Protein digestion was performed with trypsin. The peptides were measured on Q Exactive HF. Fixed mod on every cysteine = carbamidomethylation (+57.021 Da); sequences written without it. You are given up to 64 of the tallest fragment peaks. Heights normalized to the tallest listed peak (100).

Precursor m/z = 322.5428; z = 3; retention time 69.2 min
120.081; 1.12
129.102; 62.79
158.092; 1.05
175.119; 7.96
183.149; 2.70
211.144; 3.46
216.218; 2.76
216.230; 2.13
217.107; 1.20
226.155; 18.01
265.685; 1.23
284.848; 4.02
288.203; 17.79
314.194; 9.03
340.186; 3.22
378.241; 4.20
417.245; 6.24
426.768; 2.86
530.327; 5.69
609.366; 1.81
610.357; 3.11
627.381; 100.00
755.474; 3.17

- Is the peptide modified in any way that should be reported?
  No modifications to list.

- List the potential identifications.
  LPKPLEIR
Match probability: 99%

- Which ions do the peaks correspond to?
  158.092 = y1-NH3; 175.119 = y1; 183.149 = a2; 211.144 = b2; 226.155 = internal-PK; 284.848 = y7+++; 288.203 = y2; 314.194 = y5++; 340.186 = internal-PLE; 378.241 = y6++; 417.245 = y3; 426.768 = y7++; 530.327 = y4; 609.366 = y5-H2O; 610.357 = y5-NH3; 627.381 = y5; 755.474 = y6